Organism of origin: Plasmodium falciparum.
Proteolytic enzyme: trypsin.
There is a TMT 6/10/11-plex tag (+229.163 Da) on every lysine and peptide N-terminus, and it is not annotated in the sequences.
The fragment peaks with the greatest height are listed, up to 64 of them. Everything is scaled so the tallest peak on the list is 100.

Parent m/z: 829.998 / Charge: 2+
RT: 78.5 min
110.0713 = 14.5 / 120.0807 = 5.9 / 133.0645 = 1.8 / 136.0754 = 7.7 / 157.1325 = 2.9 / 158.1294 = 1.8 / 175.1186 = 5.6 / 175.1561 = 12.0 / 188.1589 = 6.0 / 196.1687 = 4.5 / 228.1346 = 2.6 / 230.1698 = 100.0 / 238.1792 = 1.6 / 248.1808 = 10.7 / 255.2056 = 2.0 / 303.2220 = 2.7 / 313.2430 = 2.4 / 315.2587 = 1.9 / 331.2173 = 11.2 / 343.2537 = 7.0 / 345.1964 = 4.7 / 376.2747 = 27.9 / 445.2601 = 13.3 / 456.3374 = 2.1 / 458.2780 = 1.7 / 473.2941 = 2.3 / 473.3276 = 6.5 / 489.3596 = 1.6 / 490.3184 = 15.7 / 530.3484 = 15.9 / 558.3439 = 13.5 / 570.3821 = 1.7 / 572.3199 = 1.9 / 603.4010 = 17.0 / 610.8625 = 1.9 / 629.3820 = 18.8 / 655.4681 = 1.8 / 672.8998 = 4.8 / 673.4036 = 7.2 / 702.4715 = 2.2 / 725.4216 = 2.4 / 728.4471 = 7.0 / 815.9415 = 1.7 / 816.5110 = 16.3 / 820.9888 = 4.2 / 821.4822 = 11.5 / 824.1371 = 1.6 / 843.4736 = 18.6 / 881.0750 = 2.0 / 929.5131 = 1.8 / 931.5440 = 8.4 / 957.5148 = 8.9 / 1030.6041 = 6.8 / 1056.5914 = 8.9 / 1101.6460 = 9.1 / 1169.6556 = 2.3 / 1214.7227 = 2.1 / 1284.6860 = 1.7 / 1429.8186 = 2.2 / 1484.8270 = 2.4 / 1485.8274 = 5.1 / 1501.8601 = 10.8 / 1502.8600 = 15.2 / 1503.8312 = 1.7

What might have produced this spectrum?
TNIAVN[+0.9840]NVLNK
Estimated confidence: 0.99

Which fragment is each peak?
[(228.1346, "int. NI"), (230.1698, "whole tag"), (303.2220, "a1"), (331.2173, "b1"), (376.2747, "y1"), (445.2601, "b2"), (473.2941, "y2-NH3"), (490.3184, "y2"), (530.3484, "a3"), (558.3439, "b3"), (603.4010, "y3"), (629.3820, "b4"), (702.4715, "y4"), (728.4471, "b5"), (816.5110, "y5"), (820.9888, "p-H2O^2"), (821.4822, "p-NH3^2"), (843.4736, "b6"), (931.5440, "y6"), (957.5148, "b7"), (1030.6041, "y7"), (1056.5914, "b8"), (1101.6460, "y8"), (1169.6556, "b9"), (1214.7227, "y9")]

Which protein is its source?
Uncharacterized protein (PF3D7_0824800, Q8IB82), residues 1230 to 1240.

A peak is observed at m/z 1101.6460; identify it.
The peak at m/z 1101.6460 is the ion y8, which here means the last 8 residues (AVNNVLNK), charge 1+.

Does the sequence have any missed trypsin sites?
No site was missed.

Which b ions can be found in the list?
b1, b2, b3, b4, b5, b6, b7, b8 and b9.